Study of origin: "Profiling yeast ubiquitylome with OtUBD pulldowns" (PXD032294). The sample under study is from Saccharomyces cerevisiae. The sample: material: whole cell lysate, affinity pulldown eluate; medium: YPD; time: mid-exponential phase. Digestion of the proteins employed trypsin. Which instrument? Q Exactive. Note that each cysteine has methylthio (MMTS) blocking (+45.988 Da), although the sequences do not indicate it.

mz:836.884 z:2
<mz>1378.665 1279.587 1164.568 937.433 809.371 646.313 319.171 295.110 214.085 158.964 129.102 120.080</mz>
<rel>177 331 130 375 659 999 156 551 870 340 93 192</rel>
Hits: {"FM(+15.99)VDNLQYPTESGR": "99%"}
Theoretical neutral mass: 1671.7563 Da
Explained intensity: 73%
Source protein: U3 small nucleolar RNA-associated protein 20 (UTP20, P35194)
Position in protein: 2063-2076
Protein's organism: Saccharomyces cerevisiae
Interpreted peaks: 319.171 = y3+; 646.313 = y6+; 809.371 = y7+; 937.433 = y8+; 1164.568 = y10+; 1279.587 = y11+; 1378.665 = y12+; 295.110 = b2+; 120.080 = imm F